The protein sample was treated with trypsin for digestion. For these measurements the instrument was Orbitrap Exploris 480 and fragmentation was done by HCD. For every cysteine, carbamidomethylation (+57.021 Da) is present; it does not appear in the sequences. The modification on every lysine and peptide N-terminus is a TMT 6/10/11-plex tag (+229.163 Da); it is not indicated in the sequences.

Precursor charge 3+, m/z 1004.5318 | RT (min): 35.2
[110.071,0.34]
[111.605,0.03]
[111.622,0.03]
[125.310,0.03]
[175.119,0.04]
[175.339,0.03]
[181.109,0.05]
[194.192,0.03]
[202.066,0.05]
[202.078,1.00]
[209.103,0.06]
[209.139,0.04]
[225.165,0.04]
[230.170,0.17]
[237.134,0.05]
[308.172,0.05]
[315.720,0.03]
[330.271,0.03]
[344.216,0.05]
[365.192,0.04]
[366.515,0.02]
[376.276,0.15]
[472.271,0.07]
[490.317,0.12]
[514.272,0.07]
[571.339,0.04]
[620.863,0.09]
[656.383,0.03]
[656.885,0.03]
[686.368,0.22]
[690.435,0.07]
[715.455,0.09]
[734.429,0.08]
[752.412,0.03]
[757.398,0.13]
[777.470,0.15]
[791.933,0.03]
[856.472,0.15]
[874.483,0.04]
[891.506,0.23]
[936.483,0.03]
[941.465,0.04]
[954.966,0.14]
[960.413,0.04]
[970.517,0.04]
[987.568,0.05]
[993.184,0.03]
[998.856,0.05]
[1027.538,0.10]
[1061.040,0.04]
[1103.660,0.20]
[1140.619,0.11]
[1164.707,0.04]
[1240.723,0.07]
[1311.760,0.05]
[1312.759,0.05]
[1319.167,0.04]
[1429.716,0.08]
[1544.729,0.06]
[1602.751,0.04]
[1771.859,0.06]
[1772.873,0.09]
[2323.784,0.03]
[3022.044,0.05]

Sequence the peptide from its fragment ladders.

Neutral mass 3010.574 Da (precursor m/z 1004.5318, 3+).

y series, read from the C-terminus, starting from water plus a proton (19.018):
y1 376.276: +357.258 = K(+229.16)
y2 490.317: +114.041 = N
y4 690.435: +200.118 = a mass that would fit L/I + S, or T + V
y5 777.470: +87.035 = S
y6 891.506: +114.036 = N
y8 1103.660: +212.154 = a mass that would fit L/I + V
y9 1240.723: +137.063 = H
y10 1311.760: +71.037 = A
Between the last y ion and the whole peptide (MH+): 1699.82 = an unresolved gap

b ions: N-terminus first, starting mass one proton (1.007):
b1 344.216: +343.209 = N with the terminal +229.16
b2 472.271: +128.055 = Q
b3 571.339: +99.068 = V
b4 686.368: +115.029 = D
b5 757.398: +71.030 = A
b6 856.472: +99.074 = V
b7 970.517: +114.045 = N
b8 1027.538: +57.021 = G
b9 1140.619: +113.081 = L/I
b(n) 1429.716: +289.097 = an unresolved gap
b(n) 1544.729: +115.013 = D
b(n) 1771.859: +227.130 = a mass that would fit A + R, or L/I + N, or Q + V

Between the cleavages of b 1544.729 and y 1311.760, by the precursor mass: 156.10 = a mass that would fit R, or G + V

Putting the steps together: NQVDAVNGL[289.097 Da]D[156.10 Da]AH[212.154 Da]NS[200.118 Da]NK. This is not a full sequence. I and L are not distinguished.

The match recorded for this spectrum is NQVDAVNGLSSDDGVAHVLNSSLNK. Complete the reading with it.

The gap of 289.097 is SSD, calculated 289.091.
The gap of 156.10 is GV, calculated 156.090.
The gap of 212.154 is VL, calculated 212.152.
The gap of 200.118 is SL, calculated 200.116.
Whole peptide: calculated 3010.573 Da, measured 3010.574.

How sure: confident
Labelled peaks:
| m/z | ion |
|---|---|
| 110.07 | imm H |
| 891.51 | y6 |
| 686.37 | b4 |
| 1103.66 | y8 |
| 230.17 | tag ion |
| 777.47 | y5 |
| 856.47 | b6 |
| 376.28 | y1 |
| 954.97 | b17 2+ |
| 757.40 | b5 |
| 490.32 | y2 |
| 1140.62 | b9 |
| 1027.54 | b8 |
| 1772.87 | b16 isotope |
| 620.86 | y9 2+ |
| 1429.72 | b12 |
| 734.43 | y12 2+ |
| 690.44 | y4 |
| 1240.72 | y9 |
| 472.27 | b2 |
| 1544.73 | b13 |
| 209.10 | internal-AH |
| 1771.86 | b16 |
| 998.86 | precursor-NH3 3+ |
| 987.57 | y7-NH3 |
| 308.17 | internal-VAH |
| 1312.76 | y10 isotope |
| 1311.76 | y10 |
| 237.13 | internal-HV |
| 344.22 | b1 |
| 181.11 | internal-AH-CO |
| 209.14 | internal-HV-CO |
| 970.52 | b7 |
| 365.19 | internal-GVAH |
| 874.48 | y6-NH3 |
| 571.34 | b3 |
| 1061.04 | b19 2+ |
| 936.48 | y16 2+ |
| 791.93 | y13 2+ |
| 656.89 | y10 2+ isotope |
| 656.38 | y10 2+ |